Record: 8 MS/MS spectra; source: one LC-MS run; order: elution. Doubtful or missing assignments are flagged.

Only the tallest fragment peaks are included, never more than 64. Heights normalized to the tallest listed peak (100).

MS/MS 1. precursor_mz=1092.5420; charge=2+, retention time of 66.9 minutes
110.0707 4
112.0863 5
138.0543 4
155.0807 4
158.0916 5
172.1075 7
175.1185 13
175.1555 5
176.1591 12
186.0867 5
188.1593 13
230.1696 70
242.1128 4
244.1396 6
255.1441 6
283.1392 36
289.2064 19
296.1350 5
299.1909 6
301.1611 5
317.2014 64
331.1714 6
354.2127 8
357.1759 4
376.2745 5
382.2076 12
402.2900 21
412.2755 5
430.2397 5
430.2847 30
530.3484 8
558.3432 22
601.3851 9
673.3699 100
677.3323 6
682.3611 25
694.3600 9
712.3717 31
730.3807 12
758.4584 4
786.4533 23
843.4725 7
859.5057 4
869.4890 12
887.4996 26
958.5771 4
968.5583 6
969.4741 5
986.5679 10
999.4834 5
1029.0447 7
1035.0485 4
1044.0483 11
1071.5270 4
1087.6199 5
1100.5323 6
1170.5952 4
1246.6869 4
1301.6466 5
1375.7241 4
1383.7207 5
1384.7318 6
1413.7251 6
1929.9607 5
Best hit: (tmt)-SIQDLTVTGTEPGQVSS(ph)R, probable; else (tmt)-SIQDLTVTGTEPGQVS(ph)SR, outside chance
Localization is not certain.
Ions assigned, taking the likeliest candidate: y1 at 175.1185; b1 at 317.2014; b2 at 430.2847; b3 at 558.3432; b4 at 673.3699; b5 at 786.4533; b6 at 887.4996; b7 at 986.5679; b8 at 1087.6199; y1-NH3 at 158.0916; y2-H3PO4 at 244.1396; y3-H3PO4 at 331.1714; y4-H3PO4 at 430.2397; y7-H3PO4 at 712.3717; y10-H3PO4 at 999.4834; y11-H3PO4 at 1100.5323; y14-H3PO4 at 1413.7251; b2-H2O at 412.2755; b6-H2O at 869.4890; b7-H2O at 968.5583; a1 at 289.2064; a2 at 402.2900; a3 at 530.3484; a5 at 758.4584; a6 at 859.5057; a7 at 958.5771; internal-PG at 155.0807; internal-GQ at 186.0867; internal-PGQ at 283.1392; internal-IQD at 357.1759; internal-PGQV at 382.2076; Imm-R-NH3 at 112.0863; tag ion at 230.1696

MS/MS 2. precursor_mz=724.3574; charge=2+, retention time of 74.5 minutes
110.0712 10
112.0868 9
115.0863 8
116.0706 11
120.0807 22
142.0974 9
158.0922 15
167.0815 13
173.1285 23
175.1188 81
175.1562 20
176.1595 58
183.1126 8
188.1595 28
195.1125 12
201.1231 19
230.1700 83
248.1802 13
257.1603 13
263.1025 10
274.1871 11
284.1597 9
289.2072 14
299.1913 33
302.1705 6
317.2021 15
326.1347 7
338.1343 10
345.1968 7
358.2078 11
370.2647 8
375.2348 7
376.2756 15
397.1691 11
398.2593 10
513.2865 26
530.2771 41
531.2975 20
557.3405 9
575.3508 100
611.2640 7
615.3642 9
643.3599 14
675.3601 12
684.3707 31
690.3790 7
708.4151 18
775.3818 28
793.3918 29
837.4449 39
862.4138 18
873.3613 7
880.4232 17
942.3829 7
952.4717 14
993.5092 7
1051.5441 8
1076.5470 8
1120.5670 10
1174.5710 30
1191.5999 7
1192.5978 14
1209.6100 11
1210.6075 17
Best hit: (tmt)-S(ph)VDFDSLTVR, secure
Ions assigned: y1 at 175.1188; y2 at 274.1871; y3 at 375.2348; y5 at 575.3508; y6 at 690.3790; y7 at 837.4449; y8 at 952.4717; y9 at 1051.5441; b1 at 397.1691; b3 at 611.2640; b5 at 873.3613; y1-NH3 at 158.0922; y2-NH3 at 257.1603; y3-NH3 at 358.2078; y5-H2O at 557.3405; b2-H3PO4 at 398.2593; b3-H3PO4 at 513.2865; b5-H3PO4 at 775.3818; b6-H3PO4 at 862.4138; b6-H2O at 942.3829; b8-H3PO4 at 1076.5470; p-H3PO4++ at 675.3601; internal-SLT-H2O at 284.1597; internal-SLT at 302.1705; Imm-R-NH3 at 112.0868; Imm-F at 120.0807; tag ion at 230.1700

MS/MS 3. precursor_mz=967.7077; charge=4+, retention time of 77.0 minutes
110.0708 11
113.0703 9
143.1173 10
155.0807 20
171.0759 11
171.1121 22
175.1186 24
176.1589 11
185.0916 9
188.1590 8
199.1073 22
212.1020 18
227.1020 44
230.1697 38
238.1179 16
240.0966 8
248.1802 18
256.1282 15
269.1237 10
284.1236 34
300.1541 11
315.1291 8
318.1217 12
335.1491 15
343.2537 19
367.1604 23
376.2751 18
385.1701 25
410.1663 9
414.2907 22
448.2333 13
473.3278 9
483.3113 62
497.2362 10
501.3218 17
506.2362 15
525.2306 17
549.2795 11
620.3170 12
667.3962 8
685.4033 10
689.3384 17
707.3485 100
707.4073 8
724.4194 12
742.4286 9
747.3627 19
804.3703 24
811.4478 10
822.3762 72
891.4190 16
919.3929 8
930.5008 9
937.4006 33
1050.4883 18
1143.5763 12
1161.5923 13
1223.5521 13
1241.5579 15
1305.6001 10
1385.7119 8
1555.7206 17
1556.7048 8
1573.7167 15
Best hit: (tmt)-LASPSGSTS(ph)SGLEVVAPEGTSAPGGGPGTLDDSATIC(cam)R, favoured; else (tmt)-LASPSGS(ph)TSSGLEVVAPEGTSAPGGGPGTLDDSATIC(cam)R, outside chance; else (tmt)-LASPSGSTSS(ph)GLEVVAPEGTSAPGGGPGTLDDSATIC(cam)R, outside chance; else (tmt)-LASPSGST(ph)SSGLEVVAPEGTSAPGGGPGTLDDSATIC(cam)R, outside chance
Localization is not certain.
Ions assigned, taking the likeliest candidate: y1 at 175.1186; y2 at 335.1491; y3 at 448.2333; y4 at 549.2795; y5 at 620.3170; y6 at 707.3485; y7 at 822.3762; y8 at 937.4006; y9 at 1050.4883; y12 at 1305.6001; y16 at 1573.7167; b1 at 343.2537; b2 at 414.2907; b3 at 501.3218; b5 at 685.4033; b6 at 742.4286; b8 at 930.5008; b11 at 1241.5579; y2-NH3 at 318.1217; y6-H2O at 689.3384; y7-H2O at 804.3703; y8-H2O at 919.3929; y16-H2O at 1555.7206; y16-NH3 at 1556.7048; b3-H2O at 483.3113; b5-H2O at 667.3962; b6-H2O at 724.4194; b7-H2O at 811.4478; b11-H3PO4 at 1143.5763; b11-H2O at 1223.5521; b13-H3PO4 at 1385.7119; a3 at 473.3278; internal-GL-CO at 143.1173; internal-PG at 155.0807; internal-GL at 171.1121; internal-SP at 185.0916; internal-PE-CO at 199.1073; internal-PGG at 212.1020; internal-PE at 227.1020; internal-ASP-H2O at 238.1179; internal-ASP at 256.1282; internal-PGGG at 269.1237; internal-PEG at 284.1236; internal-GLE at 300.1541; internal-PEGT at 385.1701; tag ion at 230.1697

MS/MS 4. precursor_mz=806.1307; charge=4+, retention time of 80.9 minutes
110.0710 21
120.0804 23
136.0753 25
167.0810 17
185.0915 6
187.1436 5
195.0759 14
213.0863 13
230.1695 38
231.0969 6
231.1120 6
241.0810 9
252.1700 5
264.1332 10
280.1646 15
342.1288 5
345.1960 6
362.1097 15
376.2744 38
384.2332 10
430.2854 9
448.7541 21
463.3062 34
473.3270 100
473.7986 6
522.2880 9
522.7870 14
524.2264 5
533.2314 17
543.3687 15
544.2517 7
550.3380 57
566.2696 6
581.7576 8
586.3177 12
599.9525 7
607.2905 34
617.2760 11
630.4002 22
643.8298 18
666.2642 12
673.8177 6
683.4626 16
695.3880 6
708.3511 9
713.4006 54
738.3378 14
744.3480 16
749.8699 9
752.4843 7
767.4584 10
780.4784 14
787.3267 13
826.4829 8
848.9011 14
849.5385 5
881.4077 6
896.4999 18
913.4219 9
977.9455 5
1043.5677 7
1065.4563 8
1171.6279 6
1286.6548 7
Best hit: (tmt)-DFDHHDS(ph)PALEVFTEQPPS(ph)PLPK(tmt), secure
Ions assigned: y1 at 376.2744; y2 at 473.3270; y4 at 683.4626; y7++ at 522.7870; b1 at 345.1960; b3 at 607.2905; b4 at 744.3480; b5 at 881.4077; b9++ at 666.2642; b11++ at 787.3267; y5-H3PO4 at 752.4843; y6-H3PO4 at 849.5385; y7-H3PO4++ at 473.7986; b7-H3PO4 at 1065.4563; b7-H3PO4++ at 533.2314; b8-H3PO4++ at 581.7576; b9-H3PO4++ at 617.2760; b10-H3PO4++ at 673.8177; b11-H3PO4++ at 738.3378; internal-PPS(ph) at 362.1097; Imm-H at 110.0710; Imm-F at 120.0804; tag ion at 230.1695

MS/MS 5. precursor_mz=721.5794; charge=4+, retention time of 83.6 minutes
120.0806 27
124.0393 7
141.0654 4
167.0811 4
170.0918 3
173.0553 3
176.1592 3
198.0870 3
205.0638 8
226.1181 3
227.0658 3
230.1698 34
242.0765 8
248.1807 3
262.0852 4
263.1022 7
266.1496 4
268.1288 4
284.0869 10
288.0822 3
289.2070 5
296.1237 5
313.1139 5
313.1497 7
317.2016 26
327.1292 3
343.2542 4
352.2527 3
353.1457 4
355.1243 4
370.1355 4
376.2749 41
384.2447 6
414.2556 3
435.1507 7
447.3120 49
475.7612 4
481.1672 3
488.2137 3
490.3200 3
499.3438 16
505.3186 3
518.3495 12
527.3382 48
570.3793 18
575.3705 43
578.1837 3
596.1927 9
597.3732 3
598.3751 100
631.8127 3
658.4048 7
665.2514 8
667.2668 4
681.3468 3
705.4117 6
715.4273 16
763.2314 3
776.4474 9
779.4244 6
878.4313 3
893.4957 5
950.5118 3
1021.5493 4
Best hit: (tmt)-SPLAPS(ph)EGAGS(ph)DVFDGDLGM(ox)GAAK(tmt), secure
Ions assigned: y1 at 376.2749; y2 at 447.3120; y3 at 518.3495; y4 at 575.3705; y6 at 779.4244; b1 at 317.2016; b2 at 414.2556; b3 at 527.3382; b4 at 598.3751; y5-CH4SO at 658.4048; y6-CH4SO at 715.4273; b7-H3PO4 at 893.4957; b8-H3PO4 at 950.5118; b9-H3PO4 at 1021.5493; a1 at 289.2070; a3 at 499.3438; a4 at 570.3793; internal-DG at 173.0553; internal-GM(ox) at 205.0638; internal-GM(ox)G at 262.0852; internal-FD at 263.1022; internal-DGD at 288.0822; internal-FDGD at 435.1507; Imm-F at 120.0806; tag ion at 230.1698

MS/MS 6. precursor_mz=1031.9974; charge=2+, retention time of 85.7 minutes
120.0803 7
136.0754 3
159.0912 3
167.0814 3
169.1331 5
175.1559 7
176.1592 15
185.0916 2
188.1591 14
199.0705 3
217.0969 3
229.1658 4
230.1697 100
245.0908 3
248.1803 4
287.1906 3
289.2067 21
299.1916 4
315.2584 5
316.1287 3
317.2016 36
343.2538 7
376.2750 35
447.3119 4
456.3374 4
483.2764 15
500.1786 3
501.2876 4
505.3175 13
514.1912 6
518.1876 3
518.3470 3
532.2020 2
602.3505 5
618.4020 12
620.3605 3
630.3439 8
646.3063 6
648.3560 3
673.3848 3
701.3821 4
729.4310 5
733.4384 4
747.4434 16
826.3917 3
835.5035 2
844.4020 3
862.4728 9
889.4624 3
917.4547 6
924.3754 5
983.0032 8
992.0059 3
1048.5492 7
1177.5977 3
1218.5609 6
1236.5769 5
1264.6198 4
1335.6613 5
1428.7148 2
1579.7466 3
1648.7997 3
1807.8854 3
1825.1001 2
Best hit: (tmt)-SPS(ph)FASEWDEIEK(tmt), probable
Ions assigned: y1 at 376.2750; y2 at 505.3175; y3 at 618.4020; y4 at 747.4434; y5 at 862.4728; y6 at 1048.5492; y7 at 1177.5977; y8 at 1264.6198; y9 at 1335.6613; b1 at 317.2016; y4-H2O at 729.4310; y12-H3PO4 at 1648.7997; b3-H3PO4 at 483.2764; b4-H3PO4 at 630.3439; b5-H3PO4 at 701.3821; b7-H3PO4 at 917.4547; b9-H3PO4 at 1218.5609; a1 at 289.2067; p-H3PO4++ at 983.0032; internal-EW at 316.1287; internal-SEWD at 518.1876; Imm-F at 120.0803; Imm-W at 159.0912; tag ion at 230.1697

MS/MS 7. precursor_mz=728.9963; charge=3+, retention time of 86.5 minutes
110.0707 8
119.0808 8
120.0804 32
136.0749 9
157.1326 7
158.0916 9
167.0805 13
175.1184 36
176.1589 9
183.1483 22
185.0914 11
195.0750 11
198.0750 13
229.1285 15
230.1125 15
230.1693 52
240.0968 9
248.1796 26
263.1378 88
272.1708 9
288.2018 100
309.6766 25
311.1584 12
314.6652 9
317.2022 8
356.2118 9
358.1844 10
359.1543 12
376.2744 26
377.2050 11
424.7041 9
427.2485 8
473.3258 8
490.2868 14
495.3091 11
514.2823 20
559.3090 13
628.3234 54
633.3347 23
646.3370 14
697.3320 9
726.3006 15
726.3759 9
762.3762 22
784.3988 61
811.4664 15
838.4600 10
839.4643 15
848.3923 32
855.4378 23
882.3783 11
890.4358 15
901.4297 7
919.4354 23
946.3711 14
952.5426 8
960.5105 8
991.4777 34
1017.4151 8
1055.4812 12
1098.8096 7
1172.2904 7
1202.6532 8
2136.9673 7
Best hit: (tmt)-M(ox)LS(ph)SSDAITQEFM(ox)DLR, favoured; else (tmt)-M(ox)LSS(ph)SDAITQEFM(ox)DLR, outside chance
Localization is not certain.
Ions assigned, taking the likeliest candidate: y1 at 175.1184; y2 at 288.2018; y5 at 697.3320; y8 at 1055.4812; b1 at 377.2050; b2 at 490.2868; b6 at 946.3711; b7 at 1017.4151; y1-NH3 at 158.0916; y5-CH4SO at 633.3347; y6-CH4SO at 762.3762; y7-CH4SO at 890.4358; y8-CH4SO at 991.4777; b3-H3PO4 at 559.3090; b4-H3PO4 at 646.3370; b4-H2O at 726.3006; b6-H3PO4 at 848.3923; b6-CH4SO at 882.3783; b7-H3PO4 at 919.4354; internal-TQE at 359.1543; Imm-F at 120.0804; tag ion at 230.1693

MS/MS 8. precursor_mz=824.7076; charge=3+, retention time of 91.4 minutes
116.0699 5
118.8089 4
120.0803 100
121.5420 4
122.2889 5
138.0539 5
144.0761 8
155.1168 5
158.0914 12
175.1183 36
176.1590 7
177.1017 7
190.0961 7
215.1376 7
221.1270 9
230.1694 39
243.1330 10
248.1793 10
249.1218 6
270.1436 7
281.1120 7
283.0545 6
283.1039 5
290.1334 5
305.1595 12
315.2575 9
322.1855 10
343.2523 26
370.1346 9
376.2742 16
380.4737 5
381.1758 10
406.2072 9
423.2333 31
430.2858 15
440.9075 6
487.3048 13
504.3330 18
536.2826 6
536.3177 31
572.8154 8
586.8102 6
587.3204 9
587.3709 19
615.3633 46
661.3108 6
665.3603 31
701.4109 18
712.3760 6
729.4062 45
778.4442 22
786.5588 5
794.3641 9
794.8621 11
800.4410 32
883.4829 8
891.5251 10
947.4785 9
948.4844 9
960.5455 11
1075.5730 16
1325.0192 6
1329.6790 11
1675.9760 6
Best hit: (tmt)-LSGQNAM(ox)GS(ph)QDS(ph)LLEITFR, secure
Ions assigned: y1 at 175.1183; y2 at 322.1855; y3 at 423.2333; y4 at 536.3177; y5 at 665.3603; y6 at 778.4442; y7 at 891.5251; b1 at 343.2523; b2 at 430.2858; b3 at 487.3048; b4 at 615.3633; b5 at 729.4062; b6 at 800.4410; b7 at 947.4785; y1-NH3 at 158.0914; y2-NH3 at 305.1595; y3-NH3 at 406.2072; y8-H3PO4 at 960.5455; y9-H3PO4 at 1075.5730; b5-NH3 at 712.3760; b7-CH4SO at 883.4829; a1 at 315.2575; a4 at 587.3709; a5 at 701.4109; internal-IT at 215.1376; internal-TF-CO at 221.1270; internal-LE at 243.1330; internal-TF at 249.1218; Imm-F at 120.0803; tag ion at 230.1694; b7 M+1 at 948.4844

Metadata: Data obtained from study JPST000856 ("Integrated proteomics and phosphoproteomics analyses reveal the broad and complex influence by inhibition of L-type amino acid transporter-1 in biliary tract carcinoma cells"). Sample: Homo sapiens. Sample details: strain: KKU-100; material: biliary tract cancer cells; extract: IMAC phosphopeptide enrichment. The proteins underwent trypsin digestion. The mass spectrometer used for acquisition was Q Exactive.